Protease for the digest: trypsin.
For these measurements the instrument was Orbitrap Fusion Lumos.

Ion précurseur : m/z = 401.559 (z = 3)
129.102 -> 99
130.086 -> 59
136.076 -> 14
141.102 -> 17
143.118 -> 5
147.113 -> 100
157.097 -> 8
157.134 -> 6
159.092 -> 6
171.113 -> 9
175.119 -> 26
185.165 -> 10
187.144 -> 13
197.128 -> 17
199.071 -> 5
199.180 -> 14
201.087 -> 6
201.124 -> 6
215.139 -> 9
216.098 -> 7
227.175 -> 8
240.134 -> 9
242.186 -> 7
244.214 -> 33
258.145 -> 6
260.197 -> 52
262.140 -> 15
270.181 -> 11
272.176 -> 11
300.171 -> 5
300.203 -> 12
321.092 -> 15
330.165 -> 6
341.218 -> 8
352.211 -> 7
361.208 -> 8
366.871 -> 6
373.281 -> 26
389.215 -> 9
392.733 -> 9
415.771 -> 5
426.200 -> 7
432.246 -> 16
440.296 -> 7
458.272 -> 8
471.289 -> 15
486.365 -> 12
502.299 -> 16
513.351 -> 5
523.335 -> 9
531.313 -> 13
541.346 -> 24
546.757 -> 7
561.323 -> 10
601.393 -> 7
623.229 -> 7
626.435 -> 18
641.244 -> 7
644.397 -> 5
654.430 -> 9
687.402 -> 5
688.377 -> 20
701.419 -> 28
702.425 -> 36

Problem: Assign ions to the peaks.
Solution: {"y1-H2O": 129.10, "y1-NH3": 130.09, "y1": 147.11, "y3^2": 187.14, "a2": 216.10, "y2-H2O": 242.19, "y2": 260.20, "internal TDL": 330.17, "y3": 373.28, "y7^2": 415.77, "y8-H2O^2": 471.29, "y4": 486.37, "y5": 601.39}

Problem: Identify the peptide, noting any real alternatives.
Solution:
* NEEKTDLLLK | secure

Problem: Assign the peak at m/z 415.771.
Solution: The m/z 415.771 peak is y7^2, meaning the last 7 residues (KTDLLLK), charge 2+.